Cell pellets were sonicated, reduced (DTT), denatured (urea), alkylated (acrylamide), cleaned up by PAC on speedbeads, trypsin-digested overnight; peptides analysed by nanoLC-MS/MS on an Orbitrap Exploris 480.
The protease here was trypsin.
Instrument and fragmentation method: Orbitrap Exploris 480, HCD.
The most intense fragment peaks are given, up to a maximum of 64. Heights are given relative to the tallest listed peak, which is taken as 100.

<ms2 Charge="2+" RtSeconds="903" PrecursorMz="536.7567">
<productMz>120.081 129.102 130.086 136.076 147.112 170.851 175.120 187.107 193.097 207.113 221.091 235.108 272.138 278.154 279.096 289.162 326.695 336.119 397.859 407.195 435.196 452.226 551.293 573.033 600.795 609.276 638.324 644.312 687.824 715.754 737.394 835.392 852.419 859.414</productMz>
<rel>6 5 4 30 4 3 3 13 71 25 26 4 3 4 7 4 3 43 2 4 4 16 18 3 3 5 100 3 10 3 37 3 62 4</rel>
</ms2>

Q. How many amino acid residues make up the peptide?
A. Peptide length = 9 residues.

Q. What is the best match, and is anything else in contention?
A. GYDVSVYNR
Confidence: firm

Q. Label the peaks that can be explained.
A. 175.120 y_1+, 289.162 y_2+, 452.226 y_3+, 551.293 y_4+, 638.324 y_5+, 737.394 y_6+, 852.419 y_7+, 221.091 b_2+, 336.119 b_3+, 272.138 y_2-NH3+, 435.196 y_3-NH3+, 835.392 y_7-NH3+, 193.097 a_2+, 187.107 int VS, 279.096 int YD, 136.076 Imm-Y

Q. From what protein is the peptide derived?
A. NAD(P)-dependent oxidoreductase (CPZ25_018755, A0A4V1GMH1), residues 23 to 31.